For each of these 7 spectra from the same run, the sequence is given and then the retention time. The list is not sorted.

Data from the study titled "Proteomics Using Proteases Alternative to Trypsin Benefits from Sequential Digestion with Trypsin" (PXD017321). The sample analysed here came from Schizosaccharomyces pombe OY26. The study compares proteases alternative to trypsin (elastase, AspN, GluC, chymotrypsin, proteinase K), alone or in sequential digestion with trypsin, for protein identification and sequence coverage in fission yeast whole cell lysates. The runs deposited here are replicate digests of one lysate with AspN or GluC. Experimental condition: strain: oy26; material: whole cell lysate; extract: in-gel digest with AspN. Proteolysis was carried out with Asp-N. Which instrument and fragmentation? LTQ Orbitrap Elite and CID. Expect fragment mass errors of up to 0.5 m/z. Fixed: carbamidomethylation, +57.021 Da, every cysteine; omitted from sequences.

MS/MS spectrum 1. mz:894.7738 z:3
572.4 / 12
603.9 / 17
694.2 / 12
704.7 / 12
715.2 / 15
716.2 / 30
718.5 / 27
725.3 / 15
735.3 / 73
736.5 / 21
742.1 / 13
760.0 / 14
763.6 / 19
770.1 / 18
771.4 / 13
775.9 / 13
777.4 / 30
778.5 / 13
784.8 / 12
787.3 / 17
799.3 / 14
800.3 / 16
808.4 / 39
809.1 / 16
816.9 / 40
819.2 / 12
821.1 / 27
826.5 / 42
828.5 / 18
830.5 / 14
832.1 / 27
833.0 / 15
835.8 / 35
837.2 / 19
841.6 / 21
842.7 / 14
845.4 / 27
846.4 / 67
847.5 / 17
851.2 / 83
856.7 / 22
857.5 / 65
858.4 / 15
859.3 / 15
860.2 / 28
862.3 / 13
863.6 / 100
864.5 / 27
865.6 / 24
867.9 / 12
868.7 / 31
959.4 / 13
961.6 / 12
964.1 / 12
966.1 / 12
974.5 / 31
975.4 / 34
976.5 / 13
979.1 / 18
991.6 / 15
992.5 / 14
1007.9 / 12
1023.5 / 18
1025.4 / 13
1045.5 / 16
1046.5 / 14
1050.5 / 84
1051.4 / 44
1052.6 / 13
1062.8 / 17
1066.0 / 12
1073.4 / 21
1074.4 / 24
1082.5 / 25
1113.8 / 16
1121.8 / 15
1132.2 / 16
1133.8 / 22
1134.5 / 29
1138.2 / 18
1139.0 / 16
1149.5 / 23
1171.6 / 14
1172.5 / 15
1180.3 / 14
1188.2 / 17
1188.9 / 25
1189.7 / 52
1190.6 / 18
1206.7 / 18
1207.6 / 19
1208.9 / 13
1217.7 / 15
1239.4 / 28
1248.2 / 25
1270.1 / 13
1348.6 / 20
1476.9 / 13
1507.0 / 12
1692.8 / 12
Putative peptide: STTTETRLCPSNQGSAKKYRPWN (firm, 99%)
Annotation: {"y6": 863.6, "b9": 1050.5, "b22 3+": 851.2, "y5": 735.3, "b16 2+": 846.4, "b9 M+1": 1051.4, "y14 2+": 816.9, "b18 2+": 974.5, "b7": 777.4, "y6 M+1": 864.5, "y9": 1149.5, "y5 M+1": 736.5, "b12": 1348.6, "y10": 1206.7, "y8-NH3": 1045.5, "y7": 991.6, "y8-NH3 M+1": 1046.5, "b7 M+1": 778.5, "y4": 572.4}
RT: 48.7 min

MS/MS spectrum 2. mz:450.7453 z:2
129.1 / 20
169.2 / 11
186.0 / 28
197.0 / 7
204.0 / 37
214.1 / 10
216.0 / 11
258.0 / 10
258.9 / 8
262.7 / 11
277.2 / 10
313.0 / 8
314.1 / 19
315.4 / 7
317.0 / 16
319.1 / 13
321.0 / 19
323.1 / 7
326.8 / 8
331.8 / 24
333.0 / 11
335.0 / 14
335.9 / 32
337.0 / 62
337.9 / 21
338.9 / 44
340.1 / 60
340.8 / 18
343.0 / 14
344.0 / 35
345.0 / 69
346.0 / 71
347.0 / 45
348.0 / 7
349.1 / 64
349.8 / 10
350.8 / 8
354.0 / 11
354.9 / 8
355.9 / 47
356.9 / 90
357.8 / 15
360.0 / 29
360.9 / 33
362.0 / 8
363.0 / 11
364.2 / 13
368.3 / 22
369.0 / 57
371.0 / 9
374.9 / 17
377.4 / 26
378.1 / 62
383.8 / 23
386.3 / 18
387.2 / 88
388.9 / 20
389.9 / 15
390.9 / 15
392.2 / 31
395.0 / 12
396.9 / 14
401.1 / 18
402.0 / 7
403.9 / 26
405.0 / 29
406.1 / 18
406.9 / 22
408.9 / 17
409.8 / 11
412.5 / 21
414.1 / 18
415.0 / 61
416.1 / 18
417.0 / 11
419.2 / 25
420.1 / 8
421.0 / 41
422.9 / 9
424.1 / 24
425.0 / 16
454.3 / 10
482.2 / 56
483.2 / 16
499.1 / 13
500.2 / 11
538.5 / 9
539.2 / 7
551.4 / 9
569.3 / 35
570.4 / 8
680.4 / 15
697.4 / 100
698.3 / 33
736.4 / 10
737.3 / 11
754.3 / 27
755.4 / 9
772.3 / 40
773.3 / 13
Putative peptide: GRMHSKGK (firm, 99%)
Annotation: {"b6": 697.4, "b3": 345.0, "b4": 482.2, "y2": 204.0, "b5": 569.3, "b6 M+1": 698.3, "a2 or y2-H2O": 186.0, "b7": 754.3, "y4": 419.2, "y1-H2O": 129.1, "y3-H2O": 314.1, "a3": 317.0, "b4 M+1": 483.2, "b7-NH3": 737.3, "b2": 214.1, "b7-H2O": 736.4, "b7 M+1": 755.4, "y4 M+1": 420.1, "b5 M+1": 570.4, "b2-NH3": 197.0, "y5-NH3": 539.2}
RT: 21.2 min

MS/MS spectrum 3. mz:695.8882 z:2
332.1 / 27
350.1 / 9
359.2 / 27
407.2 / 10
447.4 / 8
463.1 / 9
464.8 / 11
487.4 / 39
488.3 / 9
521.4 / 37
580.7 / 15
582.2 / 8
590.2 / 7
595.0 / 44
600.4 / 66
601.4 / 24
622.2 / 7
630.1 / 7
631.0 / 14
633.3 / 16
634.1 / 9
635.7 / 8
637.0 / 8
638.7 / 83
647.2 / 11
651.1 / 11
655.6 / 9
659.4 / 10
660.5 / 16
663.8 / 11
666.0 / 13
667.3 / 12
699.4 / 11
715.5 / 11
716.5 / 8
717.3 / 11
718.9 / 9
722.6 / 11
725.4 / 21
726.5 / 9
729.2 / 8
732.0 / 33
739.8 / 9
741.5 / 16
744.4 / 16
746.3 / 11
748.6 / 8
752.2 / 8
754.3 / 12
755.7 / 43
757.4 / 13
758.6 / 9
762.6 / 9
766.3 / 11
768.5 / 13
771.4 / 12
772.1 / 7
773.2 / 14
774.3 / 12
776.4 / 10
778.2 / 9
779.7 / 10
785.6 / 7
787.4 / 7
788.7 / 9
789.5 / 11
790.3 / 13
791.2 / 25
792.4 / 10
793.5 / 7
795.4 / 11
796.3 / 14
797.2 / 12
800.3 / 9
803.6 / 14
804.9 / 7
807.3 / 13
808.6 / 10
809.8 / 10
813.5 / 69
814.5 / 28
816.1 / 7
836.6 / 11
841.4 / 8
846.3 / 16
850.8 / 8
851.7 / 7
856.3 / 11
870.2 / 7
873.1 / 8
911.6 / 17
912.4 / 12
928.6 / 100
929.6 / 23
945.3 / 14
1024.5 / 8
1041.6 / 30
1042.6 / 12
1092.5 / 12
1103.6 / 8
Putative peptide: DSFLDNVIKAIR (firm, 99%)
Annotation: {"y8": 928.6, "y11 2+": 638.7, "y7": 813.5, "y5": 600.4, "y10 2+": 595.0, "y4": 487.4, "y9 2+": 521.4, "y9": 1041.6, "y7 M+1": 814.5, "y3": 359.2, "b3-H2O": 332.1, "b7": 791.2, "y5 M+1": 601.4, "y8 M+1": 929.6, "y9 M+1": 1042.6, "y8 2+": 464.8, "y6": 699.4, "y7 2+": 407.2, "b7 M+1": 792.4, "y4 M+1": 488.3, "b3": 350.1, "y9-NH3": 1024.5, "b10": 1103.6}
RT: 114.0 min

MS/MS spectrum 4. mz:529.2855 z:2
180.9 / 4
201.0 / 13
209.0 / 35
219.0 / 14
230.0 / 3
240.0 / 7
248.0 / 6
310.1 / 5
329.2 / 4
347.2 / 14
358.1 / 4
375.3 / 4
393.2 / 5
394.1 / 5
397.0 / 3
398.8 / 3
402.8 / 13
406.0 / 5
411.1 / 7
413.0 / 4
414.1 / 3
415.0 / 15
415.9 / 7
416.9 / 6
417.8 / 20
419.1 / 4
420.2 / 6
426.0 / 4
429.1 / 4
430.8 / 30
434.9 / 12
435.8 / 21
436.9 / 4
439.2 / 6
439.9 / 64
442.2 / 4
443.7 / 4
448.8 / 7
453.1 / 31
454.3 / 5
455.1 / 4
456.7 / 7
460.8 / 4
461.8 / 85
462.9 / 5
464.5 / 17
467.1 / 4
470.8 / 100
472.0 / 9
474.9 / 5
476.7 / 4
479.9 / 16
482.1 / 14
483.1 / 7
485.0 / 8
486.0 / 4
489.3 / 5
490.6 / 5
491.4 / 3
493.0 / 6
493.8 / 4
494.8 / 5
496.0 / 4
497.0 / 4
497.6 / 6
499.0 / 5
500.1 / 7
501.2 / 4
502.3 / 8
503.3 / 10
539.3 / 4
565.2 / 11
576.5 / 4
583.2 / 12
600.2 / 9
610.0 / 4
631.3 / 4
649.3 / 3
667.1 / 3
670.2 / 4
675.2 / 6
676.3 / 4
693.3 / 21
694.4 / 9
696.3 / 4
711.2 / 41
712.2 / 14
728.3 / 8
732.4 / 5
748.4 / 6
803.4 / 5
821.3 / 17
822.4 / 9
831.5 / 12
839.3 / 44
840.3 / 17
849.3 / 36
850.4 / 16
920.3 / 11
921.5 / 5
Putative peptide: HATTATQKTV (firm, 99%)
Annotation: {"b9 2+": 470.8, "b8": 839.3, "b7": 711.2, "y8": 849.3, "b2": 209.0, "b7-H2O": 693.3, "b8-H2O": 821.3, "b8 M+1": 840.3, "y8 M+1": 850.4, "b5": 482.1, "y3": 347.2, "b7 M+1": 712.2, "y2": 219.0, "y2-H2O": 201.0, "b6": 583.2, "y9": 920.3, "b6-H2O": 565.2, "b8-H2O M+1": 822.4, "b7-H2O M+1": 694.4, "b4": 411.1, "y7": 748.4, "y9 M+1": 921.5, "b3": 310.1, "a2": 180.9}
RT: 27.2 min

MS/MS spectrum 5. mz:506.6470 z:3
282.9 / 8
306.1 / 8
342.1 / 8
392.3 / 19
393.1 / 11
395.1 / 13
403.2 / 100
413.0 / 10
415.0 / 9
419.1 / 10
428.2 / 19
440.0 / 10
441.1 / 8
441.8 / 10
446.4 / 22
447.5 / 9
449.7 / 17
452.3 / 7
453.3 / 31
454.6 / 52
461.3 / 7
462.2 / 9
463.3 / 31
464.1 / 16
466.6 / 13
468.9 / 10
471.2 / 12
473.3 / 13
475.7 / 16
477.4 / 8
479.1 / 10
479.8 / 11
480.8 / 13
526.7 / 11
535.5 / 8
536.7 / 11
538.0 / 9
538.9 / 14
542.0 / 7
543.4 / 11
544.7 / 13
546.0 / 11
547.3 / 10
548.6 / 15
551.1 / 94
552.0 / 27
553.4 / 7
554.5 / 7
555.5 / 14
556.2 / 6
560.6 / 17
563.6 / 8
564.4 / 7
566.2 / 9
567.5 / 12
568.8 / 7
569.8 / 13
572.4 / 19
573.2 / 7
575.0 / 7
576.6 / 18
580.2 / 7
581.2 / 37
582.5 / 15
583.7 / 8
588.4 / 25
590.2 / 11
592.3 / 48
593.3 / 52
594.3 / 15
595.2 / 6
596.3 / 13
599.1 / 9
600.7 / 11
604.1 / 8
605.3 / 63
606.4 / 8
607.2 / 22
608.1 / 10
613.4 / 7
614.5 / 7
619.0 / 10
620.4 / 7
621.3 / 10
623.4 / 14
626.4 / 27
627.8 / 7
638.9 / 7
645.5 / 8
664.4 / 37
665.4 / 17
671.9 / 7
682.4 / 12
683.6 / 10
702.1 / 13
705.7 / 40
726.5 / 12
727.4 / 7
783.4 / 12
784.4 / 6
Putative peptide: LKRTVQKAFASLR (firm, 99%)
Annotation: {"y5": 593.3, "y6": 664.4, "b8 2+": 463.3, "y4": 446.4, "b10 2+": 572.4, "y6 M+1": 665.4, "y5 M+1": 594.3, "b6": 726.5, "y4 M+1": 447.5, "y11 2+": 638.9, "b6 M+1": 727.4}
RT: 44.1 min

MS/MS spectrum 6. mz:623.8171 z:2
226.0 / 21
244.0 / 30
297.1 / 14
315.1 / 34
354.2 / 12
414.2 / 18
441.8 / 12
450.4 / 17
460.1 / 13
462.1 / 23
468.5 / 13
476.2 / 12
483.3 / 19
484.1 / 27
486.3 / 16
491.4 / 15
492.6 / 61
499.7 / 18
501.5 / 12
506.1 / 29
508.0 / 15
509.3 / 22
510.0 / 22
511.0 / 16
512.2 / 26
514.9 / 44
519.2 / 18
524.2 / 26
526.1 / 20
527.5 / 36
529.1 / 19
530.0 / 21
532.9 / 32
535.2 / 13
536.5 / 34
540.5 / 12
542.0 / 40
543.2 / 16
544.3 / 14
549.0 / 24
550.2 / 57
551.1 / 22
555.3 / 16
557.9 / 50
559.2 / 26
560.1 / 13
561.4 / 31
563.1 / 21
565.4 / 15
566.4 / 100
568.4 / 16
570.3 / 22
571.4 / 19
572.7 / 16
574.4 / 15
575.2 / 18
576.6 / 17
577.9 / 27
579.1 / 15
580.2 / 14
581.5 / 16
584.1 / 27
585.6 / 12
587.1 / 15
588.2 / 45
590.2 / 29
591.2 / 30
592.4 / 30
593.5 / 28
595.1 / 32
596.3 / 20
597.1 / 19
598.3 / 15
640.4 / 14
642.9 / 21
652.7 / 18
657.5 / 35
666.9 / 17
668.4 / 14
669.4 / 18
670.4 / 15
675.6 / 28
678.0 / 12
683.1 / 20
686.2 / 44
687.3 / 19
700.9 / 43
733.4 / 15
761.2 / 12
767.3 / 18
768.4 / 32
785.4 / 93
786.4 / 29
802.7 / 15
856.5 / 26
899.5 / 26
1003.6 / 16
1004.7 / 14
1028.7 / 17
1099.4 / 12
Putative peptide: DKKNSLVNEAE (firm, 99%)
Annotation: {"y10 2+": 566.4, "b7": 785.4, "b10 2+": 550.2, "b6": 686.2, "b9 2+": 514.9, "y5": 561.4, "b2": 244.0, "b7 M+1": 786.4, "b8": 899.5, "y4": 462.1, "b2-H2O": 226.0, "b6 M+1": 687.3, "b7-H2O": 767.3, "b5-H2O": 555.3, "b4": 486.3, "y9": 1003.6, "b3-H2O": 354.2, "y7": 761.2, "b10": 1099.4}
RT: 40.0 min

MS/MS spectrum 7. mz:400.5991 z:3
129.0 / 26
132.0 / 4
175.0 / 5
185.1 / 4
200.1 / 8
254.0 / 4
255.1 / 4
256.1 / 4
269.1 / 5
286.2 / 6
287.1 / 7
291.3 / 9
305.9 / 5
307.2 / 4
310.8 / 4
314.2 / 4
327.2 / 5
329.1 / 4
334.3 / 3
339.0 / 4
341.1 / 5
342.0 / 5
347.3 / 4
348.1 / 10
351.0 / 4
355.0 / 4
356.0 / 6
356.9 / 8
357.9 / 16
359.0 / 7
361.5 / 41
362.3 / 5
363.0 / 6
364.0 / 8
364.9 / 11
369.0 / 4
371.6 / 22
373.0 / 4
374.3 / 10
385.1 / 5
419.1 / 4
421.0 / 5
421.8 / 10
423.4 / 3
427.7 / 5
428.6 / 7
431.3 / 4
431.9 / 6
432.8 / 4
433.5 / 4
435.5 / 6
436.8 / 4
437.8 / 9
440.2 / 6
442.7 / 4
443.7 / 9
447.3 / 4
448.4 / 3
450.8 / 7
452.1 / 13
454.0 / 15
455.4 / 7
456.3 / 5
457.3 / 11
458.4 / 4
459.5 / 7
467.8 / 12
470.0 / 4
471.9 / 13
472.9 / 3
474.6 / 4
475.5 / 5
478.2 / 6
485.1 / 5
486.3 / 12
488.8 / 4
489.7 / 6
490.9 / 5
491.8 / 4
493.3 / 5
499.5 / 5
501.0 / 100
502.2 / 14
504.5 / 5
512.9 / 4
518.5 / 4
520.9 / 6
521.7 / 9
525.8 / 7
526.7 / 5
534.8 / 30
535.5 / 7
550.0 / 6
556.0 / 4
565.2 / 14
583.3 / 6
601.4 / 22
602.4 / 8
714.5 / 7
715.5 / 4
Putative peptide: AKSAKIVRTLI (firm, 99%)
Annotation: {"y9 2+": 501.0, "b10 2+": 534.8, "y5": 601.4, "y6 2+ or b4": 357.9, "y4": 502.2, "y10 2+": 565.2, "b5": 486.3, "y8 2+": 457.3, "y7 2+": 421.8, "b6-H2O 2+": 291.3, "y5 M+1": 602.4, "b2": 200.1, "b3": 287.1, "y6": 714.5, "y6 M+1": 715.5, "y1": 132.0}
RT: 46.3 min